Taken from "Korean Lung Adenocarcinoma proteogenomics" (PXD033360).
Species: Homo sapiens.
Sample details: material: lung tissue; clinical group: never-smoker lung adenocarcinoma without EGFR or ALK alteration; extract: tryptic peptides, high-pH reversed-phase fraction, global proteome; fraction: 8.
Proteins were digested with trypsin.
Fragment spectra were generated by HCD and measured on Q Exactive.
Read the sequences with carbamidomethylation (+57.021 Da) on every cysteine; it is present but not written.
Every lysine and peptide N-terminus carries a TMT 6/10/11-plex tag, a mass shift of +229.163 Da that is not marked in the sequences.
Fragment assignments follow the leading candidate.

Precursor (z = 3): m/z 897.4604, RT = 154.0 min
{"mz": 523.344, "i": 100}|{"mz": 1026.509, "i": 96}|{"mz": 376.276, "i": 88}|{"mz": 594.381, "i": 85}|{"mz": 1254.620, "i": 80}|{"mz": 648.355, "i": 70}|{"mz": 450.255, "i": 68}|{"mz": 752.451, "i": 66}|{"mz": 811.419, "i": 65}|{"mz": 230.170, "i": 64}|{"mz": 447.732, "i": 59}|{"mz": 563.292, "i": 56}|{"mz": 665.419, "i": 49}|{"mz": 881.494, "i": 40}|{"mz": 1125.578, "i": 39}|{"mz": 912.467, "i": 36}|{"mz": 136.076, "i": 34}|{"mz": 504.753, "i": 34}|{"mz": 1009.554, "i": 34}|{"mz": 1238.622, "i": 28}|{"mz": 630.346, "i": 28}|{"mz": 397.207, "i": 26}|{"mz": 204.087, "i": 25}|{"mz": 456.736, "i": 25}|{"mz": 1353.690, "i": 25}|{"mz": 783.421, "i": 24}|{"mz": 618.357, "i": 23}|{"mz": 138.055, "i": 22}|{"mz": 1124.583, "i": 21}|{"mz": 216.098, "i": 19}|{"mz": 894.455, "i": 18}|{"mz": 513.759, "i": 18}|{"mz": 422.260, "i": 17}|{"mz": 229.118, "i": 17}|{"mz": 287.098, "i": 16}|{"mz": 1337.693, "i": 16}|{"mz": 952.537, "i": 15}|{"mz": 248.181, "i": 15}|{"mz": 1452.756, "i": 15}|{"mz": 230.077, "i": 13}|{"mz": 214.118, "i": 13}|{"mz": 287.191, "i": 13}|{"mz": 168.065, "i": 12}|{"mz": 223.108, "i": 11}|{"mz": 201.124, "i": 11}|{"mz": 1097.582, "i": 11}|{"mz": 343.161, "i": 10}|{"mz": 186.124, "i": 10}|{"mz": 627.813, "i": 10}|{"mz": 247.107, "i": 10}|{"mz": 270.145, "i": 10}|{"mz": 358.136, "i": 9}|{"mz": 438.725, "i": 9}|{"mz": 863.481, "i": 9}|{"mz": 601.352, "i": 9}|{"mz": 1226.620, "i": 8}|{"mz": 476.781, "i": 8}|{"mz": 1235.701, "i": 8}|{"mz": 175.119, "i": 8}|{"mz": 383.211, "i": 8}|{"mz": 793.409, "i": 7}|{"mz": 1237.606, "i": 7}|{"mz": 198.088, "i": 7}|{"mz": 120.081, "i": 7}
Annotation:
y1 376.276
y2 523.344
y3 594.381
y4 665.419
y5 752.451
y6 881.494
y7 952.537
y8 1009.554
y9 1124.583
y10 1238.622
y11 1337.693
b1 287.191
b2 450.255
b4 648.355
b5 811.419
b6 912.467
b7 1026.509
b8 1125.578
b9 1254.620
b10 1353.690
b11 1452.756
y6-H2O 863.481
b4-H2O 630.346
b5-H2O 793.409
b6-H2O 894.455
a2 422.260
a5 783.421
a8 1097.582
a9 1226.620
internal-NV-CO 186.124
internal-TN-H2O 198.088
internal-VE-CO 201.124
internal-NV 214.118
internal-TN 216.098
internal-VE 229.118
internal-ND 230.077
internal-NDG 287.098
internal-NVE 343.161
internal-NDGA 358.136
Imm-F 120.081
Imm-Y 136.076
tag ion 230.170
First choice: GYPTYTNVEVVNDGAESAAFK
Confidence: high, 99%
Modifications: only the fixed ones
Chemical formula: C115[13C]8H186N26[15N]2O39
Error: -1.8 ppm
Intensity explained: 77%
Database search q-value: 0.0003
Species: Homo sapiens
Observed mass: 2689.359 Da
Order not fixed by the main ion series: P3-T4